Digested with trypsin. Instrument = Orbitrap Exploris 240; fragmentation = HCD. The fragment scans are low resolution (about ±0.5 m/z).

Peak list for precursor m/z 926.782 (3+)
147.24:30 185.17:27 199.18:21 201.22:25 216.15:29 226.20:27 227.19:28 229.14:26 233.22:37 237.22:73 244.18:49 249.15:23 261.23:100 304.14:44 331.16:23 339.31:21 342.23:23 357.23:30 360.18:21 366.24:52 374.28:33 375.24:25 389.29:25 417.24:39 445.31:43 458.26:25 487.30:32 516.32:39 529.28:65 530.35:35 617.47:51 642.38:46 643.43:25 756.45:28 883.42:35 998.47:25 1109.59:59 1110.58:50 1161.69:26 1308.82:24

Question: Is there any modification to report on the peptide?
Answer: None.

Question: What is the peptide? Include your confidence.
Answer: VHEYINNQQSQEFTSNEITAAINK - 99%

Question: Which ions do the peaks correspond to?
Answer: {"y1": 147.24, "b2": 237.22, "y2-NH3": 244.18, "y2": 261.23, "y3-NH3": 357.23, "b3": 366.24, "y3": 374.28, "y4": 445.31, "y9++": 487.30, "y5": 516.32, "b4": 529.28, "y6": 617.47, "b5": 642.38, "b5 iso1": 643.43, "b6": 756.45, "b8": 998.47, "b9-NH3": 1109.59, "b9-NH3 iso1": 1110.58, "y11": 1161.69, "y12": 1308.82}

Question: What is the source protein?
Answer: DNA replication licensing factor MCM3 (552642, A0A7M7RB78), residues 776 to 799.